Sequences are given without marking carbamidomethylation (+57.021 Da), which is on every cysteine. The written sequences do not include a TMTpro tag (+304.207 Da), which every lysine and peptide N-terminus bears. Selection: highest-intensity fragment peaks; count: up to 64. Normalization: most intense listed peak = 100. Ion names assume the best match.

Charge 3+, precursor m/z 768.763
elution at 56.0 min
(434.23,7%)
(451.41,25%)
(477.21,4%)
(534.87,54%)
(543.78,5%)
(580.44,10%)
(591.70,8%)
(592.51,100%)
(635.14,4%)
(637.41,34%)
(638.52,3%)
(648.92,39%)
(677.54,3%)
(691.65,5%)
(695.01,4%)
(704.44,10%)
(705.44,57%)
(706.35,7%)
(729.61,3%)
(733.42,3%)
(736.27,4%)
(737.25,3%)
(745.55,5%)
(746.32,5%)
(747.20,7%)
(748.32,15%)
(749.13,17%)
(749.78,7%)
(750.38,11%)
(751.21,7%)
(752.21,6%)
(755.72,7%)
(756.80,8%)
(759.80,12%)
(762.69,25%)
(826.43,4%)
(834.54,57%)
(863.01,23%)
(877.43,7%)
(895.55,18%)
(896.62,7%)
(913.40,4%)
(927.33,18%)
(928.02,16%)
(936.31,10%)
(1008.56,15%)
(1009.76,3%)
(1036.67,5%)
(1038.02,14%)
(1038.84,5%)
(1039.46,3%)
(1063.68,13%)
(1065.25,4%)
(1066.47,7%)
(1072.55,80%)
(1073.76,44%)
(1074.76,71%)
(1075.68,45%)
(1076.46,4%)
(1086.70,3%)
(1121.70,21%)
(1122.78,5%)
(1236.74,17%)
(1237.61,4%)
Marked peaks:
ion	m/z
y1 +K	451.41
y2 +E	580.44
y3 +G	637.41
y5 +EE	895.55
y6 +L	1008.56
y7 +I	1121.70
y8 +D	1236.74
y11²⁺ +KSD	936.31
b1 +E	434.23
b4²⁺ +KSD	534.87
b5²⁺ +D	592.51
b6²⁺ +I	648.92
b7²⁺ +L	705.44
b9²⁺ +EE	834.54
b10²⁺ +G	863.01
y11-H2O²⁺ or b11²⁺	927.33
y3 13C	638.52
y5 13C	896.62
y6 13C	1009.76
y7 13C	1122.78
y8 13C	1237.61
Leading candidate: EKSDDILEEGEK 99%
Mods: only the fixed ones | Monoisotopic mass: 2303.2678 Da | Matched intensity: 50% | Backbone bonds with an ion: 8 of 11 | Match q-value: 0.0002 | From protein: tRNA (guanine(27)-N(2))-dimethyltransferase (TRMT1L, Q7Z2T5) | Protein positions: 335-346 | Order not fixed by the main ion series: K2-D4

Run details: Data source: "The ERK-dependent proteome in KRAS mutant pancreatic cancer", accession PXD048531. Sample from Homo sapiens. Recorded for this sample: material: cultured cells; health: pancreatic ductal adenocarcinoma (KRAS mutant); extract: total peptides (global proteome); multiplexed conditions: SCH772984 1 uM vs vehicle (DMSO), 1 h and 24 h; fraction: 8. The protein sample was treated with trypsin for digestion. The peptide ions were fragmented by CID; the mass spectrometer was Orbitrap Fusion Lumos. Expect fragment mass errors of up to 0.5 m/z.